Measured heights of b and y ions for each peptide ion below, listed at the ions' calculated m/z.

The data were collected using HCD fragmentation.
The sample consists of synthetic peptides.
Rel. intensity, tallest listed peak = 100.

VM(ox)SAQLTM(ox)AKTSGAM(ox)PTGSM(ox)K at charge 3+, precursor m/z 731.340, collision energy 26
productMz=147.113; intensity=5; id=y1
productMz=247.111; intensity=42; id=b2
productMz=334.143; intensity=14; id=b3
productMz=405.180; intensity=6; id=b4
productMz=533.239; intensity=4; id=b5
productMz=614.289; intensity=5; id=y12++
productMz=636.302; intensity=22; id=y6
productMz=646.323; intensity=4; id=b6
productMz=649.808; intensity=7; id=y13++
productMz=723.325; intensity=11; id=y14++
productMz=773.849; intensity=18; id=y15++
productMz=783.338; intensity=5; id=y7
productMz=830.391; intensity=21; id=y16++
productMz=894.406; intensity=24; id=b8
productMz=894.420; intensity=24; id=y17++
productMz=911.396; intensity=7; id=y9
productMz=929.939; intensity=17; id=y18++
productMz=965.443; intensity=9; id=b9
productMz=973.455; intensity=100; id=y19++
productMz=998.428; intensity=8; id=y10
productMz=1046.973; intensity=7; id=y20++
productMz=1099.476; intensity=11; id=y11

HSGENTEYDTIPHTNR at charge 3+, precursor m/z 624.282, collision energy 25
productMz=175.119; intensity=4; id=y1
productMz=225.098; intensity=15; id=b2
productMz=264.138; intensity=6; id=y4++
productMz=312.664; intensity=100; id=y5++
productMz=313.630; intensity=3; id=b6++
productMz=369.206; intensity=3; id=y6++
productMz=378.151; intensity=5; id=b7++
productMz=390.210; intensity=11; id=y3
productMz=411.162; intensity=3; id=b4
productMz=419.730; intensity=5; id=y7++
productMz=459.683; intensity=5; id=b8++
productMz=517.197; intensity=8; id=b9++
productMz=527.268; intensity=12; id=y4
productMz=567.720; intensity=26; id=b10++
productMz=737.405; intensity=9; id=y6
productMz=755.295; intensity=35; id=b7
productMz=823.874; intensity=10; id=y14++
productMz=867.390; intensity=11; id=y15++
productMz=918.359; intensity=8; id=b8
productMz=953.480; intensity=9; id=y8
productMz=1033.386; intensity=16; id=b9
productMz=1134.433; intensity=28; id=b10
productMz=1247.517; intensity=14; id=b11

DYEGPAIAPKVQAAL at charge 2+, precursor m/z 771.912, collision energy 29
productMz=132.102; intensity=14; id=y1
productMz=203.139; intensity=22; id=y2
productMz=274.176; intensity=6; id=y3
productMz=279.098; intensity=53; id=b2
productMz=402.235; intensity=6; id=y4
productMz=408.140; intensity=19; id=b3
productMz=465.162; intensity=13; id=b4
productMz=501.303; intensity=3; id=y5
productMz=539.835; intensity=16; id=y11++
productMz=562.214; intensity=2; id=b5
productMz=568.345; intensity=1; id=y12++
productMz=571.298; intensity=1; id=b11++
productMz=629.398; intensity=7; id=y6
productMz=633.251; intensity=26; id=b6
productMz=635.327; intensity=2; id=b12++
productMz=670.846; intensity=4; id=b13++
productMz=706.364; intensity=3; id=b14++
productMz=714.398; intensity=1; id=y14++
productMz=726.451; intensity=92; id=y7
productMz=746.336; intensity=20; id=b7
productMz=797.488; intensity=100; id=y8
productMz=817.373; intensity=10; id=b8
productMz=910.572; intensity=22; id=y9
productMz=981.609; intensity=7; id=y10
productMz=1078.662; intensity=24; id=y11
productMz=1135.683; intensity=25; id=y12
productMz=1141.589; intensity=4; id=b11
productMz=1264.726; intensity=3; id=y13
productMz=1269.647; intensity=4; id=b12
productMz=1340.684; intensity=2; id=b13

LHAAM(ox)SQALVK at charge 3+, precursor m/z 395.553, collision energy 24
productMz=147.113; intensity=63; id=y1
productMz=246.181; intensity=33; id=y2
productMz=251.150; intensity=43; id=b2
productMz=270.634; intensity=37; id=b5++
productMz=314.150; intensity=16; id=b6++
productMz=322.187; intensity=19; id=b3
productMz=359.265; intensity=30; id=y3
productMz=393.224; intensity=80; id=b4
productMz=430.302; intensity=100; id=y4
productMz=470.239; intensity=29; id=b9++
productMz=540.260; intensity=49; id=b5
productMz=645.393; intensity=23; id=y6
productMz=939.472; intensity=13; id=b9

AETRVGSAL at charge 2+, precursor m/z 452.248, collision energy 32
productMz=132.102; intensity=62; id=y1
productMz=201.087; intensity=22; id=b2
productMz=203.139; intensity=19; id=y2
productMz=290.171; intensity=1; id=y3
productMz=302.135; intensity=1; id=b3
productMz=307.666; intensity=1; id=b6++
productMz=347.193; intensity=1; id=y4
productMz=351.182; intensity=2; id=b7++
productMz=446.261; intensity=1; id=y5
productMz=458.236; intensity=13; id=b4
productMz=557.304; intensity=4; id=b5
productMz=602.362; intensity=8; id=y6
productMz=614.326; intensity=9; id=b6
productMz=701.358; intensity=47; id=b7
productMz=703.410; intensity=100; id=y7
productMz=772.395; intensity=56; id=b8
productMz=832.452; intensity=13; id=y8

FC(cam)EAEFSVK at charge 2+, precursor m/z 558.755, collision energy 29
productMz=147.113; intensity=14; id=y1
productMz=246.181; intensity=7; id=y2
productMz=308.106; intensity=38; id=b2
productMz=333.213; intensity=13; id=y3
productMz=437.149; intensity=8; id=b3
productMz=480.282; intensity=19; id=y4
productMz=485.221; intensity=32; id=y8++
productMz=508.186; intensity=3; id=b4
productMz=609.324; intensity=13; id=y5
productMz=637.229; intensity=3; id=b5
productMz=680.361; intensity=41; id=y6
productMz=784.297; intensity=1; id=b6
productMz=809.404; intensity=100; id=y7
productMz=969.435; intensity=41; id=y8

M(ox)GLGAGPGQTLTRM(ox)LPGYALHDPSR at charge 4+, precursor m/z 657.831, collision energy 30
productMz=175.119; intensity=14; id=y1
productMz=205.064; intensity=69; id=b2
productMz=262.151; intensity=6; id=y2
productMz=306.148; intensity=29; id=y5++
productMz=318.148; intensity=100; id=b3
productMz=359.204; intensity=98; id=y3
productMz=362.690; intensity=10; id=y6++
productMz=375.170; intensity=14; id=b4
productMz=398.209; intensity=9; id=y7++
productMz=446.207; intensity=11; id=b5
productMz=474.231; intensity=25; id=y4
productMz=479.741; intensity=8; id=y8++
productMz=508.251; intensity=4; id=y9++
productMz=556.778; intensity=47; id=y10++
productMz=581.638; intensity=5; id=y15+++
productMz=611.290; intensity=44; id=y5
productMz=615.321; intensity=4; id=y16+++
productMz=628.824; intensity=4; id=b13++
productMz=677.014; intensity=11; id=y18+++
productMz=709.365; intensity=67; id=y19+++
productMz=724.374; intensity=21; id=y6
productMz=728.372; intensity=91; id=y20+++
productMz=752.051; intensity=24; id=y21+++
productMz=758.884; intensity=15; id=b15++
productMz=771.059; intensity=69; id=y22+++
productMz=795.411; intensity=19; id=y7
productMz=808.753; intensity=6; id=y23+++
productMz=815.412; intensity=10; id=y14++
productMz=871.954; intensity=13; id=y15++
productMz=922.478; intensity=18; id=y16++
productMz=958.474; intensity=5; id=y8
productMz=1015.018; intensity=9; id=y18++
productMz=1015.496; intensity=16; id=y9
productMz=1112.548; intensity=34; id=y10

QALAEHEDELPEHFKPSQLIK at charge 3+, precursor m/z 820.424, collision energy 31
productMz=147.113; intensity=74; id=y1
productMz=187.144; intensity=7; id=y3++
productMz=200.103; intensity=54; id=b2
productMz=260.197; intensity=47; id=y2
productMz=313.187; intensity=58; id=b3
productMz=373.281; intensity=13; id=y3
productMz=384.224; intensity=14; id=b4
productMz=513.267; intensity=10; id=b5
productMz=549.327; intensity=64; id=y9++
productMz=617.291; intensity=12; id=b11++
productMz=650.326; intensity=34; id=b6
productMz=662.375; intensity=63; id=y11++
productMz=685.424; intensity=100; id=y6
productMz=718.917; intensity=25; id=y12++
productMz=750.342; intensity=13; id=b13++
productMz=783.438; intensity=17; id=y13++
productMz=813.519; intensity=53; id=y7
productMz=840.951; intensity=13; id=y14++
productMz=905.473; intensity=30; id=y15++
productMz=960.588; intensity=50; id=y8
productMz=974.002; intensity=68; id=y16++
productMz=1023.438; intensity=30; id=b9
productMz=1038.523; intensity=24; id=y17++
productMz=1074.042; intensity=26; id=y18++
productMz=1130.584; intensity=38; id=y19++
productMz=1136.522; intensity=28; id=b10
productMz=1157.079; intensity=11; id=b20++
productMz=1323.742; intensity=38; id=y11

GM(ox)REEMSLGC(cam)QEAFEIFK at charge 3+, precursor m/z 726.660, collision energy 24
productMz=147.113; intensity=58; id=y1
productMz=294.181; intensity=66; id=y2
productMz=407.265; intensity=18; id=y3
productMz=419.165; intensity=16; id=b7++
productMz=506.261; intensity=25; id=y8++
productMz=536.308; intensity=41; id=y4
productMz=584.233; intensity=26; id=b10++
productMz=586.276; intensity=48; id=y9++
productMz=648.263; intensity=22; id=b11++
productMz=671.329; intensity=28; id=y11++
productMz=683.376; intensity=56; id=y5
productMz=712.784; intensity=36; id=b12++
productMz=750.291; intensity=33; id=b6
productMz=754.413; intensity=90; id=y6
productMz=837.323; intensity=40; id=b7
productMz=844.887; intensity=14; id=y14++
productMz=883.456; intensity=94; id=y7
productMz=950.407; intensity=100; id=b8
productMz=1007.428; intensity=53; id=b9
productMz=1011.515; intensity=65; id=y8
productMz=1167.459; intensity=17; id=b10
productMz=1171.545; intensity=26; id=y9
productMz=1228.567; intensity=64; id=y10

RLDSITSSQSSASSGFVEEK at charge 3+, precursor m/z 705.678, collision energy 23
productMz=147.113; intensity=9; id=y1
productMz=276.155; intensity=11; id=y2
productMz=405.198; intensity=10; id=y3
productMz=494.757; intensity=13; id=b9++
productMz=504.266; intensity=6; id=y4
productMz=538.273; intensity=44; id=b10++
productMz=564.264; intensity=38; id=y11++
productMz=585.336; intensity=35; id=b5
productMz=651.335; intensity=17; id=y5
productMz=660.823; intensity=9; id=b13++
productMz=686.383; intensity=41; id=b6
productMz=708.356; intensity=45; id=y6
productMz=773.415; intensity=35; id=b7
productMz=795.388; intensity=40; id=y7
productMz=860.447; intensity=30; id=b8
productMz=882.420; intensity=100; id=y8
productMz=953.457; intensity=56; id=y9
productMz=988.506; intensity=35; id=b9
productMz=1040.490; intensity=43; id=y10
productMz=1127.521; intensity=41; id=y11